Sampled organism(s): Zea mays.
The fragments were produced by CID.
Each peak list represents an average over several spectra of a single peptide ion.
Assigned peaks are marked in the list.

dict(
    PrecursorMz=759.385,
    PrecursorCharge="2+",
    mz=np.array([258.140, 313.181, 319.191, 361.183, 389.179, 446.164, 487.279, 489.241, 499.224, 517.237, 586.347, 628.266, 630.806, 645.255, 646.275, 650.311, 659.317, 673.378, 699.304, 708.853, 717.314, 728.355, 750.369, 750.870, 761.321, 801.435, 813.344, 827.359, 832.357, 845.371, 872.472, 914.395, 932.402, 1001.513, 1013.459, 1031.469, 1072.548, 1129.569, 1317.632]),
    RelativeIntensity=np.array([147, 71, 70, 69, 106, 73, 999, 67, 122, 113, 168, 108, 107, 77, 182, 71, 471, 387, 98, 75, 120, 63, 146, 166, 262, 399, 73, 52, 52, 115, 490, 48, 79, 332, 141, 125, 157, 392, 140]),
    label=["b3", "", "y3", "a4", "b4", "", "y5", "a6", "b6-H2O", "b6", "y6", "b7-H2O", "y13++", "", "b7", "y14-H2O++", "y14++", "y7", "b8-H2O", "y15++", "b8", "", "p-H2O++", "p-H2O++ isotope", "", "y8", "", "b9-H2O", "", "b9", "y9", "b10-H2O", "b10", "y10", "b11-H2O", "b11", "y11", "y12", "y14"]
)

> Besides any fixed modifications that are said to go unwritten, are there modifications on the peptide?
None.

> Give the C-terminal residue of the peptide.
Lysine, symbol K.

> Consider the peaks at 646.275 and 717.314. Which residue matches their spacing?
The difference is 71.039, which corresponds to alanine (A), residue mass 71.037.

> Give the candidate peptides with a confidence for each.
TVGMGAEAQSVPAATK
Confidence in the match: 99%

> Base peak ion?
Ion: y5. m/z: 487.279. Corresponds to the last 5 residues (PAATK), charge 1+.